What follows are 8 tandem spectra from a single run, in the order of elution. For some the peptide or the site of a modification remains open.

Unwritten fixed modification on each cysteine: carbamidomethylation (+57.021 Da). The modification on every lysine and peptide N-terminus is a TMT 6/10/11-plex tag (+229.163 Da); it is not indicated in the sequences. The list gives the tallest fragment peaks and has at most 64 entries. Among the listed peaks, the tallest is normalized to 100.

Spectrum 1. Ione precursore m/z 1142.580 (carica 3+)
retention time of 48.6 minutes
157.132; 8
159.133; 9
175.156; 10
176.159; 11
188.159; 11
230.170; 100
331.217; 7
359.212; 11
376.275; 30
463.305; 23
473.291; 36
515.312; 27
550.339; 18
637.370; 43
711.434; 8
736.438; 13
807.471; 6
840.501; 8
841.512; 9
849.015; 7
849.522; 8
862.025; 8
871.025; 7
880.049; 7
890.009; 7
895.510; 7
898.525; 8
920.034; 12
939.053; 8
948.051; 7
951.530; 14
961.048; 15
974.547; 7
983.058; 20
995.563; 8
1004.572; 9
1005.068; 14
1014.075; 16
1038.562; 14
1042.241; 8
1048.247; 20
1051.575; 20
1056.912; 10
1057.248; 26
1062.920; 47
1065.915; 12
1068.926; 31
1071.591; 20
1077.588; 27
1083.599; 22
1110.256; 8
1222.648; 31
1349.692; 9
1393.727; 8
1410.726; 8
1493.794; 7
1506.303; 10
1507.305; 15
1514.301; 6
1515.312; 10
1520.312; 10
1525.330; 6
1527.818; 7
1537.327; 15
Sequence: ERPVQS[+79.9663]LKTSRDTS[+79.9663]PSSGSAVSSSK, 30%; alternatively ERPVQSLKTSRDT[+79.9663]S[+79.9663]PSSGSAVSSSK, 20%; alternatively ERPVQSLKTS[+79.9663]RDTS[+79.9663]PSSGSAVSSSK, 15%; alternatively ERPVQSLKT[+79.9663]SRDTS[+79.9663]PSSGSAVSSSK, 10%
Peak assignments (top candidate):
| m/z | ion |
|---|---|
| 230.170 | whole tag |
| 637.370 | y4 |
| 1222.648 | y11 |
| 376.275 | y1 |
| 515.312 | b2 |
| 463.305 | y2 |
| 550.339 | y3 |
| 1038.562 | y9 |
| 951.530 | y8 |
| 736.438 | y5 |
| 359.212 | b1 |
| 711.434 | b4 |
| 862.025 | b11-H3PO4(2+) |
| 331.217 | a1 |
| 807.471 | y6 |

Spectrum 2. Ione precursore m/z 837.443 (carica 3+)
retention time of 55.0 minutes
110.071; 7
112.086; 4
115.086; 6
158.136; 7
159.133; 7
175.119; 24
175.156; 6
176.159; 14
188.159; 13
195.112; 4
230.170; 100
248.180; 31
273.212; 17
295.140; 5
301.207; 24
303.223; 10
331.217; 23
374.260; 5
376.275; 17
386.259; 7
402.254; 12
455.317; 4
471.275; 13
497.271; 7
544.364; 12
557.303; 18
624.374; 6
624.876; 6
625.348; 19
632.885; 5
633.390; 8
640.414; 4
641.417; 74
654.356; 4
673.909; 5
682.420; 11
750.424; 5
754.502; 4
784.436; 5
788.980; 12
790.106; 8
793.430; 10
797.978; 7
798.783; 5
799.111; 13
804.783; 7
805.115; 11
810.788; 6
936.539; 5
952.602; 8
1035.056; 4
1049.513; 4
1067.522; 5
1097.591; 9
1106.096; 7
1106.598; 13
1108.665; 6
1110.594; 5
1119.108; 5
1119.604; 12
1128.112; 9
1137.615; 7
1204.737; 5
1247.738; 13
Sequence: ATS[+79.9663]FSSAGEVPKPRPPSTR, 55%; alternatively ATSFS[+79.9663]SAGEVPKPRPPSTR, 20%; alternatively ATSFSS[+79.9663]AGEVPKPRPPSTR, 15%
Protein's organism: Homo sapiens
Peak assignments (top candidate):
| m/z | ion |
|---|---|
| 230.170 | whole tag |
| 301.207 | b1 |
| 175.119 | y1 |
| 557.303 | y5 |
| 273.212 | a1 |
| 471.275 | b3-H3PO4 |
| 1247.738 | y9-NH3 |
| 1119.604 | b18-H3PO4(2+) |
| 402.254 | b2 |
| 805.115 | precursor-H3PO4(3+) M+1 |
| 682.420 | y10(2+) |
| 793.430 | y7-NH3 |
| 804.783 | precursor-H3PO4(3+) |
| 624.876 | y9-NH3(2+) M+1 |
| 624.374 | y9-NH3(2+) |
| 374.260 | a2 |
| 673.909 | y10-NH3(2+) |
| 632.885 | y9(2+) |
| 112.086 | imm(R-NH3) |
| 1049.513 | b9-H3PO4 |

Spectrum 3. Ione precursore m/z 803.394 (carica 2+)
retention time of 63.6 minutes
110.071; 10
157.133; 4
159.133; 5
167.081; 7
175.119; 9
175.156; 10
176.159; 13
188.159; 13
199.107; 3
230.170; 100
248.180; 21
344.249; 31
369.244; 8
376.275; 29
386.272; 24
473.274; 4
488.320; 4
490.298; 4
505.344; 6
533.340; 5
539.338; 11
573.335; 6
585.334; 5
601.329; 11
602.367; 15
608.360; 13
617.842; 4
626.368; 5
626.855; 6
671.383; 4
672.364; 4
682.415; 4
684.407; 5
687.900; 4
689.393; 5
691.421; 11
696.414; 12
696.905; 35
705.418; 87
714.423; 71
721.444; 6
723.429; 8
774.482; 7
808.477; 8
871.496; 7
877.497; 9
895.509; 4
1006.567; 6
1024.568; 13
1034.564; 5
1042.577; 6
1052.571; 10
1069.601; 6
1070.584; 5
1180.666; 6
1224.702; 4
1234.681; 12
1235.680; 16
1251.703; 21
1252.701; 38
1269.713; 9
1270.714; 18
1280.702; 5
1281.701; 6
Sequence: RFS[+79.9663]SLS[+79.9663]YK, 85%
Calculated mass: 1604.7771 Da
Share of listed intensity explained: 26%
Protein's organism: Homo sapiens
Peak assignments:
| m/z | ion |
|---|---|
| 230.170 | whole tag |
| 376.275 | y1 |
| 386.272 | b1 |
| 602.367 | b3-H3PO4 |
| 608.360 | y3-H3PO4 |
| 539.338 | y2 |
| 808.477 | y5-H3PO4 |
| 721.444 | y4-H3PO4 |
| 505.344 | a2 |
| 689.393 | b4-H3PO4 |
| 533.340 | b2 |

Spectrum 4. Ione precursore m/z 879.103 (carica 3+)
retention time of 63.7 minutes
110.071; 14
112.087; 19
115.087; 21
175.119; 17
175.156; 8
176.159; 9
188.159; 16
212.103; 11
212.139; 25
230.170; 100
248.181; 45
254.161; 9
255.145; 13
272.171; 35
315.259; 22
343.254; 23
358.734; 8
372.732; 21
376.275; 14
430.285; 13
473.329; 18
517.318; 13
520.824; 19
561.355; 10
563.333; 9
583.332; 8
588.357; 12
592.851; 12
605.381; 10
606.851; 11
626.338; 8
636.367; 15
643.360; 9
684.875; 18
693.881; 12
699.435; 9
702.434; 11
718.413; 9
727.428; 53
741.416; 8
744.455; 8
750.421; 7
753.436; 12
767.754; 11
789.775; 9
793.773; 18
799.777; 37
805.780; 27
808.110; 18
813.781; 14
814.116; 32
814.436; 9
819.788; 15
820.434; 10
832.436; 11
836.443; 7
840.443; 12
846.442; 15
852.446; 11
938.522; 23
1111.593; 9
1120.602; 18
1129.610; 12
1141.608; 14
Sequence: LSSARPGGLGSSS[+79.9663]LY[+79.9663]GLGASRPR, 55%; alternatively LSSARPGGLGSS[+79.9663]SLY[+79.9663]GLGASRPR, 20%; alternatively LSSARPGGLGS[+79.9663]SSLY[+79.9663]GLGASRPR, 5%
Peak assignments (top candidate):
| m/z | ion |
|---|---|
| 230.170 | whole tag |
| 727.428 | b5-NH3 |
| 272.171 | y2 |
| 938.522 | b8-NH3 |
| 343.254 | b1 |
| 315.259 | a1 |
| 372.732 | b5(2+) |
| 112.087 | imm(R-NH3) |
| 684.875 | b13-H3PO4(2+) |
| 175.119 | y1 |
| 846.442 | precursor-H3PO4(3+) |
| 255.145 | y2-NH3 |
| 430.285 | b2 |
| 517.318 | b3 |
| 588.357 | b4 |
| 606.851 | b11(2+) |
| 212.103 | int(PGG) |
| 643.360 | y6 |
| 563.333 | b10(2+) |
| 254.161 | y2-H2O |
| 744.455 | b5 |
| 626.338 | y6-NH3 |
| 741.416 | b14-H3PO4(2+) |

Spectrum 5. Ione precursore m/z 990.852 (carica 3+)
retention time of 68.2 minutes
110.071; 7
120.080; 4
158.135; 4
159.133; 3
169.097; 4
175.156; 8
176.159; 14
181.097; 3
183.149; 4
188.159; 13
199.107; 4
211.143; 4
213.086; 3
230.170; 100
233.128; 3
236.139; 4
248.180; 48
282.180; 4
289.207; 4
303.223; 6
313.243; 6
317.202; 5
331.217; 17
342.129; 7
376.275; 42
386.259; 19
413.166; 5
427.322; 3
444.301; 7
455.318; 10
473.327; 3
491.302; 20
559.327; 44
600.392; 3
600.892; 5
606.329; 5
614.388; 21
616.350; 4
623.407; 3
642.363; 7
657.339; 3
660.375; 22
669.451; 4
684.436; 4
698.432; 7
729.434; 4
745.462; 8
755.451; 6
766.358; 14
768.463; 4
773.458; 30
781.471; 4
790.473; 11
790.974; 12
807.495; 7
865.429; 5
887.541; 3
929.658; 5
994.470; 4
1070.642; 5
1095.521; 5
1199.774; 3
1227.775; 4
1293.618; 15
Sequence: TLDTLPKPATT[+79.9663]PTTEVCDDK, 75%; alternatively TLDTLPKPAT[+79.9663]TPTTEVCDDK, 20%
Protein's organism: Homo sapiens
Peak assignments (top candidate):
| m/z | ion |
|---|---|
| 230.170 | whole tag |
| 559.327 | b3 |
| 376.275 | y1 |
| 773.458 | b5 |
| 660.375 | b4 |
| 614.388 | b7(2+) |
| 491.302 | y2 |
| 331.217 | b1 |
| 1293.618 | y9 |
| 766.358 | y4 |
| 790.974 | b11-H3PO4(2+) M+1 |
| 790.473 | b11-H3PO4(2+) |
| 455.318 | int(PK) |
| 745.462 | a5 |
| 698.432 | b9(2+) |
| 642.363 | b4-H2O |
| 444.301 | b2 |
| 755.451 | b5-H2O |
| 303.223 | a1 |
| 865.429 | y5 |
| 606.329 | y3 |
| 1095.521 | y7 |
| 211.143 | int(LP) |
| 169.097 | int(PA) |
| 994.470 | y6 |
| 669.451 | int(TLPK) |
| 199.107 | int(PT) |
| 183.149 | int(LP-CO) |
| 1227.775 | b7 |
| 623.407 | int(PKPA) |
| 181.097 | int(PT-H2O) |
| 427.322 | int(PK-CO) |
| 1199.774 | a7 |

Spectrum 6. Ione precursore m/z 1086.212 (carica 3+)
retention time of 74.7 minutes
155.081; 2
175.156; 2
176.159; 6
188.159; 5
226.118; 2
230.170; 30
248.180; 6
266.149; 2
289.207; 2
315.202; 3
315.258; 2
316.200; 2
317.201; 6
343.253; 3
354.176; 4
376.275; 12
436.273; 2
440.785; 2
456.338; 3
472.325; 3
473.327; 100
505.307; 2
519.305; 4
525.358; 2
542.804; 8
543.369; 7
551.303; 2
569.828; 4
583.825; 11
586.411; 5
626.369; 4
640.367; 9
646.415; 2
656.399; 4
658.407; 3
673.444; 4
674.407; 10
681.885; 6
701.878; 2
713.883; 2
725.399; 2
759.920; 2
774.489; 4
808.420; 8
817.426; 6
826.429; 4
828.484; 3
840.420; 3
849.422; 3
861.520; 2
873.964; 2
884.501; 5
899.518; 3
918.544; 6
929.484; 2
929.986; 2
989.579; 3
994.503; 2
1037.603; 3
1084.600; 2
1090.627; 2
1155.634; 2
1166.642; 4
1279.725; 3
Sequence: SFSKEELM[+15.9949]SS[+79.9663]DLEETAGSTSIPK, 50%; alternatively SFSKEELM[+15.9949]S[+79.9663]SDLEETAGSTSIPK, 45%
Protein's organism: Homo sapiens
Peak assignments (top candidate):
| m/z | ion |
|---|---|
| 473.327 | y2 |
| 230.170 | whole tag |
| 376.275 | y1 |
| 583.825 | b6(2+) |
| 640.367 | b7(2+) |
| 317.201 | b1 |
| 918.544 | y7 |
| 586.411 | y3 |
| 673.444 | y4 |
| 1166.642 | b6 |
| 774.489 | y5 |
| 519.305 | b5(2+) |
| 989.579 | y8 |
| 1279.725 | b7 |
| 849.422 | b11-H3PO4(2+) |
| 1037.603 | b5 |
| 436.273 | a2 |
| 713.883 | b8(2+) |
| 289.207 | a1 |
| 861.520 | y6 |
| 551.303 | b3 |
| 1090.627 | y9 |

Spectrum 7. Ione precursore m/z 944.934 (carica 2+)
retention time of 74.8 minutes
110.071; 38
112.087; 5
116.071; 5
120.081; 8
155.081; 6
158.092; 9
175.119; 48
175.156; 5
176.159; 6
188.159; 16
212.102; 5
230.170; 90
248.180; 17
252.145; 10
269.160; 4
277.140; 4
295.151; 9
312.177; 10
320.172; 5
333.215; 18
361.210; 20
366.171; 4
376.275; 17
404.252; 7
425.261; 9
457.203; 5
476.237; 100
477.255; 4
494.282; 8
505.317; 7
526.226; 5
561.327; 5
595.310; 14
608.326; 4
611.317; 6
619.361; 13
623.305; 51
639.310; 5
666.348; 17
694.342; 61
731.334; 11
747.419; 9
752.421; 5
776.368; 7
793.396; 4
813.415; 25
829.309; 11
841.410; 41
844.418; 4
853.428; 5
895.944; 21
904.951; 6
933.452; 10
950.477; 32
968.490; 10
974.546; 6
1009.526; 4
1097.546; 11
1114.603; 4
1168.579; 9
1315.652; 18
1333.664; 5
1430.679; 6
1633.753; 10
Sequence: MDFAFPGSTNS[+79.9663]LHR, 95%
Calculated mass: 1887.8542 Da
Share of listed intensity explained: 73%
Protein's organism: Homo sapiens
Peak assignments:
| m/z | ion |
|---|---|
| 476.237 | b2 |
| 230.170 | whole tag |
| 694.342 | b4 |
| 623.305 | b3 |
| 175.119 | y1 |
| 841.410 | b5 |
| 110.071 | imm(H) |
| 950.477 | y9-H3PO4 |
| 813.415 | a5 |
| 895.944 | precursor-H3PO4(2+) |
| 361.210 | b1 |
| 333.215 | a1 |
| 1315.652 | y12-H3PO4 |
| 666.348 | a4 |
| 595.310 | a3 |
| 1097.546 | y10-H3PO4 |
| 312.177 | y2 |
| 425.261 | y3 |
| 295.151 | y2-NH3 |
| 158.092 | y1-NH3 |
| 1168.579 | y11-H3PO4 |
| 494.282 | y4-H3PO4 |
| 120.081 | imm(F) |
| 155.081 | int(PG) |
| 1430.679 | y13-H3PO4 |
| 112.087 | imm(R-NH3) |
| 853.428 | y8-H3PO4 |
| 457.203 | int(PGSTN) |
| 608.326 | y5-H3PO4 |

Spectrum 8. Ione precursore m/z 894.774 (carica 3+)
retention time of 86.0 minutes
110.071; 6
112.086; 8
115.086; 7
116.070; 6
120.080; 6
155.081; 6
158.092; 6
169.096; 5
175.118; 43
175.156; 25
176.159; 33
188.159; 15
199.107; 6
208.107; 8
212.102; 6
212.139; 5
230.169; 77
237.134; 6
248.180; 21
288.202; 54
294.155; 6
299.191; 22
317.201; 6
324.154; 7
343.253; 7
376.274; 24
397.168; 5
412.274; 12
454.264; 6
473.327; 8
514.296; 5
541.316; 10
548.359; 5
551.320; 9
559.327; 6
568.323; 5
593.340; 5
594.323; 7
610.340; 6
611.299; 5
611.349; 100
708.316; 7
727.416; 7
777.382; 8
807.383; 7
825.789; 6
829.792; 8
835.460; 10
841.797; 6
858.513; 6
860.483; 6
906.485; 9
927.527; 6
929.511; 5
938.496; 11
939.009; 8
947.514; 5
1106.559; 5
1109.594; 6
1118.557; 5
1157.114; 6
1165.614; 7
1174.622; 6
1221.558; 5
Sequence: S[+79.9663]LESVLSLGPRPTGGGSS[+79.9663]PPEIR, 75%; alternatively S[+79.9663]LESVLSLGPRPTGGGS[+79.9663]SPPEIR, 5%
Protein's organism: Homo sapiens
Peak assignments (top candidate):
| m/z | ion |
|---|---|
| 611.349 | y5 |
| 230.169 | whole tag |
| 288.202 | y2 |
| 175.118 | y1 |
| 412.274 | b2-H3PO4 |
| 541.316 | b3-H3PO4 |
| 112.086 | imm(R-NH3) |
| 324.154 | int(PPE) |
| 727.416 | b5-H3PO4 |
| 807.383 | b5-H2O |
| 708.316 | b4-H2O |
| 594.323 | y5-NH3 |
| 860.483 | b16-H3PO4(2+) |
| 927.527 | b7-H3PO4 |
| 158.092 | y1-NH3 |
| 611.299 | a3 |
| 514.296 | y4 |
| 397.168 | b1 |
| 593.340 | y5-H2O |

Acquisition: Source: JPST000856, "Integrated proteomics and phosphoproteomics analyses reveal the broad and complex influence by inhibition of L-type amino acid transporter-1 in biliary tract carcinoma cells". The biological material was derived from Homo sapiens. The sample: strain: KKU-213; material: biliary tract cancer cells; extract: IMAC phosphopeptide enrichment. The protease used was trypsin. For these measurements the instrument was Q Exactive.